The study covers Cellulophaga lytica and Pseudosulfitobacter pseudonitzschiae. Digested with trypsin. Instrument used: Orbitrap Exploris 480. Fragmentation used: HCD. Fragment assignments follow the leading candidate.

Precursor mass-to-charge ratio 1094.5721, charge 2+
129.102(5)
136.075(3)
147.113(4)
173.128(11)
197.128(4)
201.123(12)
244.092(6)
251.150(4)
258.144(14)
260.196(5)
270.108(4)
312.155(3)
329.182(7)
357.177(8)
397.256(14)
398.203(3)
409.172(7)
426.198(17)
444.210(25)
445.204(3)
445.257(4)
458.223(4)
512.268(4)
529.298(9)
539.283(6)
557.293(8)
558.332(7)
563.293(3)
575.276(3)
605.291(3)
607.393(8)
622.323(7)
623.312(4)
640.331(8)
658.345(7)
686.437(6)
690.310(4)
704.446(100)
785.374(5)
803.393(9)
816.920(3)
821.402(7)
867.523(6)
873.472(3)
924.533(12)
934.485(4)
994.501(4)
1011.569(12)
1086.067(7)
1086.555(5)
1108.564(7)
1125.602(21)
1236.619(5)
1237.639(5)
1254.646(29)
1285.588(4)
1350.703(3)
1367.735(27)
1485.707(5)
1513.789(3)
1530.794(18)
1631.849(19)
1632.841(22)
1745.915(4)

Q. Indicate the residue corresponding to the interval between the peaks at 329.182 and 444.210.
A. It works out to 115.028, which fits aspartate (D) (residue mass 115.027).

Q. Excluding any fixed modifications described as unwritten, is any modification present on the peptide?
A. No, nothing to report.

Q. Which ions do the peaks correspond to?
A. y1 147.113, y2 260.196, y3 397.256, y5 607.393, y6 704.446, y8 924.533, y9 1011.569, y10 1125.602, y11 1254.646, y12 1367.735, y13 1530.794, y14 1631.849, y18++ 994.501, b2 201.123, b3 258.144, b4 329.182, b5 444.210, b6 557.293, b7 658.345, b8 821.402, b9 934.485, y1-H2O 129.102, y10-NH3 1108.564, y11-NH3 1237.639, y12-NH3 1350.703, y13-NH3 1513.789, b5-H2O 426.198, b6-H2O 539.283, b7-H2O 640.331, b8-H2O 803.393, a2 173.128, a6 529.298, precursor-NH3++ 1086.067, int(EN) 244.092, int(LH) 251.150, int(LEN) 357.177, int(PPLH) 445.257, immonium Y 136.075, y14 M+1 1632.841

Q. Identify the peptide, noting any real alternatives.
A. SLGADITYLENSGYPPLHIK, very high, 99%

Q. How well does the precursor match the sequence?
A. Using the theoretical m/z of 1094.5679, one obtains an error of +3.9 ppm.

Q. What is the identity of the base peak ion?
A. It is y6 at m/z 704.446: the last 6 residues (PPLHIK), charge 1+.

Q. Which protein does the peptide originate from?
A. 3-phosphoshikimate 1-carboxyvinyltransferase (aroA, F0RDQ4, Cellulophaga lytica), residues 110 to 129.